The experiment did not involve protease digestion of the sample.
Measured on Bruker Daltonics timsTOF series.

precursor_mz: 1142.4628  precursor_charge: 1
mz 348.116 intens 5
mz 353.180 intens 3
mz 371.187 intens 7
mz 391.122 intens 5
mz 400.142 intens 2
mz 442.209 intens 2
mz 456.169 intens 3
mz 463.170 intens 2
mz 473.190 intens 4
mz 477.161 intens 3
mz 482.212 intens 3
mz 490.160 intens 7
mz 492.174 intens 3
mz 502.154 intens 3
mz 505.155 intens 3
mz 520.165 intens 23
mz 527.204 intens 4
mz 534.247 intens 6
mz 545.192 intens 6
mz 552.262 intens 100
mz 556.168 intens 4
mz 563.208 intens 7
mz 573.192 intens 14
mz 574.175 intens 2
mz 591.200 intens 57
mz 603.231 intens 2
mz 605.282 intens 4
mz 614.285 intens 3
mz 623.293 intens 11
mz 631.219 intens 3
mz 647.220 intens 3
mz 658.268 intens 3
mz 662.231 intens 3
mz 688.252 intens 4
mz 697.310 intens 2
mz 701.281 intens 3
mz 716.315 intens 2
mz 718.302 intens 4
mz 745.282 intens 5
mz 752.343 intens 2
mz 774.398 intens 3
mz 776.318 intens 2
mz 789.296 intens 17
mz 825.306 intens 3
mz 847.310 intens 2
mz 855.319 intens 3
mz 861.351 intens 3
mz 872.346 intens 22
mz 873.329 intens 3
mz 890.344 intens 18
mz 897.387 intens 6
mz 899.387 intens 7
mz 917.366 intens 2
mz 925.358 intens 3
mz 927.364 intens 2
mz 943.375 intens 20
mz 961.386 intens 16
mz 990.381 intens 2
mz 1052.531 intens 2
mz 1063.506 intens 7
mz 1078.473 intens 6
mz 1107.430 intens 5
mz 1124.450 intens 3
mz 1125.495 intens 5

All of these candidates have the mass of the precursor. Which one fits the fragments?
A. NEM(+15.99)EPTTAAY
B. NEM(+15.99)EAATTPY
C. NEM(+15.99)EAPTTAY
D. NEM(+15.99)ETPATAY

Candidate C.

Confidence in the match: 99%
Fragment matches: [(348.116, "internal M(+15.99)EA"), (371.187, "internal APTT"), (391.122, "b3"), (456.169, "b4-CH4SO"), (477.161, "internal EM(+15.99)EA"), (492.174, "a4"), (520.165, "b4"), (527.204, "b5-CH4SO"), (534.247, "y5-H2O"), (552.262, "y5"), (563.208, "a5"), (573.192, "b5-H2O"), (574.175, "b5-NH3"), (591.200, "b5"), (605.282, "y6-H2O"), (623.293, "y6"), (688.252, "b6"), (752.343, "y7"), (789.296, "b7"), (872.346, "b8-H2O"), (873.329, "b8-NH3"), (890.344, "b8"), (897.387, "b9-CH4SO"), (899.387, "y8"), (943.375, "b9-H2O"), (961.386, "b9"), (1124.450, "precursor-H2O")]